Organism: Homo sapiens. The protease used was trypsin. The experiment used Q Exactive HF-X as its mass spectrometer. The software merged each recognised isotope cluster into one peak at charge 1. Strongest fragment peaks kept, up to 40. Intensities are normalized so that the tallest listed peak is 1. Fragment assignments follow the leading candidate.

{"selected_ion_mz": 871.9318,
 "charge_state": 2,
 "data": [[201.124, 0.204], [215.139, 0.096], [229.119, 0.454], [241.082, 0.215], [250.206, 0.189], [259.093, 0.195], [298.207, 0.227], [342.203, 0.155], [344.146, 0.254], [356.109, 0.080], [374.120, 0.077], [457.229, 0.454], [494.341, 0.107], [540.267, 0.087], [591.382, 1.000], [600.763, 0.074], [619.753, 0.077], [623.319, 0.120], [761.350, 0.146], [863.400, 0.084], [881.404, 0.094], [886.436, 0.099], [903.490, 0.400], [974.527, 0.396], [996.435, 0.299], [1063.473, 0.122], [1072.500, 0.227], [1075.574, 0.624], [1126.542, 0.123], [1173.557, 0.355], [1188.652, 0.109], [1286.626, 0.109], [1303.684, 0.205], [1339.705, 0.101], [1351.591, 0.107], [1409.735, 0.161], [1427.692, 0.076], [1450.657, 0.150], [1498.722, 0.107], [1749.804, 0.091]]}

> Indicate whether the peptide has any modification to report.
Yes, it bears phosphorylation on S9 and a SILAC label on K15.

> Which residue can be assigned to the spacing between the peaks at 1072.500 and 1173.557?
That is a gap of 101.057, so it matches threonine (T) (residue mass 101.048).

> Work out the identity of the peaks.
298.21 (y2 +FK[+4.0251]); 591.38 (y5 +PPV); 886.44 (y7 +S[+79.9663]Q); 1072.50 (y9 +AD); 1173.56 (y10 +T); 1286.63 (y11 +L); 229.12 (b2 +LD); 342.20 (b3 +L); 457.23 (b4 +D); 903.49 (y8-H3PO4); 974.53 (y9-H3PO4); 1075.57 (y10-H3PO4); 1188.65 (y11-H3PO4); 1303.68 (y12-H3PO4); 201.12 (a2); 215.14 (internal LT); 344.15 (internal DLD)

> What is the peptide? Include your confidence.
LDLDLTADS[+79.9663]QPPVFK[+4.0251] (99%)

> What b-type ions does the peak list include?
b2, b3 and b4.

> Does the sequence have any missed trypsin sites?
The peptide contains none.

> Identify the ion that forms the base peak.
m/z 591.382 is identified as y5, representing the last 5 residues (PPVFK), charge 1+.